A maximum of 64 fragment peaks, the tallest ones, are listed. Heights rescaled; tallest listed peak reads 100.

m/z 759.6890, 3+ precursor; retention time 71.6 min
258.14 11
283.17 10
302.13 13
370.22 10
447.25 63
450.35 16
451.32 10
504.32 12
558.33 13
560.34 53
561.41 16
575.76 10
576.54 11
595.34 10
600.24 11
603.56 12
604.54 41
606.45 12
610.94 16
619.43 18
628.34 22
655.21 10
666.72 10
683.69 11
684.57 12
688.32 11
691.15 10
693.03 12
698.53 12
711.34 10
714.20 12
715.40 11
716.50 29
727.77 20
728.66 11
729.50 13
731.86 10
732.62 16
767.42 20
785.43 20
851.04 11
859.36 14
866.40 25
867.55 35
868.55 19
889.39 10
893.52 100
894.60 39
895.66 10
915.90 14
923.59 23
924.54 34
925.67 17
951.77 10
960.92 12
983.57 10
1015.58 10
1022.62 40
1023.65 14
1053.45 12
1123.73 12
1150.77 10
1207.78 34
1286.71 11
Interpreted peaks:
y4 447.25
y5 +L 560.34
y7 +FW 893.52
y8 +E 1022.62
y9 +T 1123.73
b7 785.43
b9 +PT 983.57
b12^2 +GNT 628.34
b13^2 +E 693.03
b15^2 +FW 859.36
b16^2 +L 915.90
b7-H2O 767.42
y10^2 or b12-H2O^2 619.43
y12^2 or b6 698.53
y5 isotope 561.41
y7 isotope 894.60
y8 isotope 1023.65
Proposed peptides: {"EGFGH[+57.0215]LSPTGNTEFWLGNEK": "30%", "[+57.0215]-EGFGHLSPTGNTEFWLGNEK": "5%", "another sequence or form": "65%"}
Localization is not certain.
Measured neutral mass: 2276.045 Da

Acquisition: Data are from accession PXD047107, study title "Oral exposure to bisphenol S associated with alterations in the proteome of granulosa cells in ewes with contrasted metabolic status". Derived from Ovis aries. Sample conditions: strain: Ile-de-France; material: granulosa cells from preovulatory follicles; fraction: gel band 3. Digest: trypsin. These spectra were measured on LTQ Orbitrap Velos. Fragment masses are of low resolution, good to about 0.5 m/z.